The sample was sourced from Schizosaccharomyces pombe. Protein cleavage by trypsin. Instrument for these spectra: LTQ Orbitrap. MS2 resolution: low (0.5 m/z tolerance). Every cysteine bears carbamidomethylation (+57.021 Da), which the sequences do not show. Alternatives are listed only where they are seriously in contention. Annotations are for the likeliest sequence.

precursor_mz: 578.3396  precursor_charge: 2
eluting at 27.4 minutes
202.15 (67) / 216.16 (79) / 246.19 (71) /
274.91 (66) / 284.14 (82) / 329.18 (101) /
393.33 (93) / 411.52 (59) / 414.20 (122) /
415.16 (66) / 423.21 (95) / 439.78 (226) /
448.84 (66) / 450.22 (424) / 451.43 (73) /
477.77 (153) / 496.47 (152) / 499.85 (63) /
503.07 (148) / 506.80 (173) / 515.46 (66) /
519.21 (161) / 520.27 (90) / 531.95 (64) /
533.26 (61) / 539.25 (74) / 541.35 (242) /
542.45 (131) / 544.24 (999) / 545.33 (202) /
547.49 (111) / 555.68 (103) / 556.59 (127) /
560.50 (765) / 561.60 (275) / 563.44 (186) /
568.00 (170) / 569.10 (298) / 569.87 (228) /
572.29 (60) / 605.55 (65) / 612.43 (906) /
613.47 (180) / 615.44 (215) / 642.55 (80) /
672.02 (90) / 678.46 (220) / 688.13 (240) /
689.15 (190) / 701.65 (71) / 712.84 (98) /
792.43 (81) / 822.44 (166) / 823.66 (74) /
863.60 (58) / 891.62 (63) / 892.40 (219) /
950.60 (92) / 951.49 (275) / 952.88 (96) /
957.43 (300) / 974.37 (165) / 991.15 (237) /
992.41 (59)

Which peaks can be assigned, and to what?
414.20 -> a4 | 541.35 -> b5 | 544.24 -> y5 | 545.33 -> y5 M+1 | 612.43 -> b6 | 613.47 -> b6 M+1 | 822.44 -> b8 | 951.49 -> b9 | 957.43 -> y9

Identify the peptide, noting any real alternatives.
VVKDVAPLESV - 99%

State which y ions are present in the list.
y5 and y9.

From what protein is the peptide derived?
Small ribosomal subunit protein eS1B (rps102, O94438), residues 242 to 252.